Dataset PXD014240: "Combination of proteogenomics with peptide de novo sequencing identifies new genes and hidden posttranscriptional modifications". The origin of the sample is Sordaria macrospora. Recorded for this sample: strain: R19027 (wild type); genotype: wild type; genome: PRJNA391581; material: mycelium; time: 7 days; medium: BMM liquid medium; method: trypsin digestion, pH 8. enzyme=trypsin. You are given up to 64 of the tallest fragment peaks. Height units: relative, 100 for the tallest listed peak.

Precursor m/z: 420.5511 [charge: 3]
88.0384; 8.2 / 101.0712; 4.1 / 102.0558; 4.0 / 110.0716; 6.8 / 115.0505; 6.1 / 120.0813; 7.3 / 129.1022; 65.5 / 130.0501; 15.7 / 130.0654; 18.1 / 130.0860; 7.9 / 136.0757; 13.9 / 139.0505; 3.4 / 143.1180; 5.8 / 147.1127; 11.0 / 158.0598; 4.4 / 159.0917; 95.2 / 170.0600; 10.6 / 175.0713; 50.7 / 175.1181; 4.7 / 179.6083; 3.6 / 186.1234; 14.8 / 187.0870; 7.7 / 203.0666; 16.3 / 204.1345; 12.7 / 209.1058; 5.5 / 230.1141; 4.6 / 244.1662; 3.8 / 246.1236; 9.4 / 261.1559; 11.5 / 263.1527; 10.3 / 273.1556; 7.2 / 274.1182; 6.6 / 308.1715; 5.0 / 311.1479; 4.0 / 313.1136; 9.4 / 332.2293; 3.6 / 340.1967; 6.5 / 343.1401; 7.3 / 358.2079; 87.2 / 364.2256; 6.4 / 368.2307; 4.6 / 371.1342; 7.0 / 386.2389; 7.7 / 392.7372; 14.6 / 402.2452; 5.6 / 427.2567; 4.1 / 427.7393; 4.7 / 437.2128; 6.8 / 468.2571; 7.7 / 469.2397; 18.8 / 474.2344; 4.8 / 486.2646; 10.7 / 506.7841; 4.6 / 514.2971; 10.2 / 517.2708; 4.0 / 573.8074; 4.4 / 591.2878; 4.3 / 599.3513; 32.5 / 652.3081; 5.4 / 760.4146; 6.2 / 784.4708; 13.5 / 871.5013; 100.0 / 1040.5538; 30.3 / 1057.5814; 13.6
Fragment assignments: y1 +K (147.1127), y2 +G (204.1345), y3 +G (261.1559), y4 +P (358.2079), y4(2+) (179.6083), y5 +Q (486.2646), y6 +I (599.3513), y7(2+) +K (364.2256), y8 +G (784.4708), y8(2+) (392.7372), y9 +S (871.5013), y10 +W (1057.5814), b2 +DS (203.0666), y1-H2O (129.1022), y1-NH3 (130.0860), y2-H2O (186.1234), y4-H2O (340.1967), y5-NH3 (469.2397), y9-NH3(2+) (427.7393), y10-NH3 (1040.5538), b3-H2O (371.1342), a1 (88.0384), a2 (175.0713), GG internal (115.0505), SW-CO internal (246.1236), SGK internal (273.1556), SW internal (274.1182), SGKI internal (386.2389), Imm-Q (101.0712), Imm-W (159.0917)
Best candidate: DSWSGKIQPGGK - 99%
Formula: C55H86N16O18 | Calculated monoisotopic mass: 1258.6306 Da | Error: +0.7 ppm | Matched intensity: 75% | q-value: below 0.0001 | Residues the ladder does not order: D1-S2
Likely co-fragmented peptide: AHVEPGASGLAEEVKGK/4 at m/z 420.47, with b3 (308.1715), y3 (332.2293), b4 (437.2128), b6 (591.2878)